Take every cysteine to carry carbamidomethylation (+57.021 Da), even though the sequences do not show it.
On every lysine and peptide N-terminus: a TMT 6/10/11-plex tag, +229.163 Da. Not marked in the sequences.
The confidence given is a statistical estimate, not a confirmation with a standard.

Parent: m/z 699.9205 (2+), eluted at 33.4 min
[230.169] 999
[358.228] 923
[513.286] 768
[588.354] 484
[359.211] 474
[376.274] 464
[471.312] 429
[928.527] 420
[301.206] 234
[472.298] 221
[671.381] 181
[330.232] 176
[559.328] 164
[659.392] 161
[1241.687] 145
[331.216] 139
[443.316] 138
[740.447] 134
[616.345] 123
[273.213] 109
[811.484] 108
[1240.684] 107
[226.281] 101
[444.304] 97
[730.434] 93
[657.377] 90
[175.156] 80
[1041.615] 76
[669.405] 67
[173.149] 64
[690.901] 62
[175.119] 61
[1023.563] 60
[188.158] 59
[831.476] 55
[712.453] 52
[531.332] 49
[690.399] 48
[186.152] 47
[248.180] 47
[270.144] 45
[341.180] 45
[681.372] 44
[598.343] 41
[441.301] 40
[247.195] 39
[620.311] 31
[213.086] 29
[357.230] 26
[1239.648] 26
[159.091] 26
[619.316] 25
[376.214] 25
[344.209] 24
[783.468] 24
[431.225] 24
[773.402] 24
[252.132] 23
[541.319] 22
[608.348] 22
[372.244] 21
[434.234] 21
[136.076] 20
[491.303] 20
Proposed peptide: QLPTAAPDK
Confidence: 99%
Mods: only the fixed ones
Molecular formula: C57[13C]8H109N13[15N]2O18
Calculated mass: 1397.8284 Da
Mass error: -1.4 ppm
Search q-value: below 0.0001
Residues whose order the peaks leave open: none
Peak annotations: 230.169 -> intact tag | 358.228 -> b1 | 588.354 -> y3 | 376.274 -> y1 | 471.312 -> b2 | 928.527 -> y7 | 330.232 -> a1 | 659.392 -> y4 | 443.316 -> a2 | 740.447 -> b5 | 811.484 -> b6 | 730.434 -> y5 | 1041.615 -> y8 | 669.405 -> b4 | 1023.563 -> b8 | 831.476 -> y6 | 712.453 -> a5 | 270.144 -> internal-PTA | 341.180 -> internal-PTAA | 213.086 -> internal-PD | 252.132 -> internal-PTA-H2O | 491.303 -> y2

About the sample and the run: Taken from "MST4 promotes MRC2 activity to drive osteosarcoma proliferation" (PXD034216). This one is from Homo sapiens. Experimental condition: strain: SaOS-2; material: osteosarcoma cells; tmt mix: MST4 overexpression and empty vector control, three replicates each. The digesting enzyme was trypsin. Setup: Orbitrap Fusion, HCD.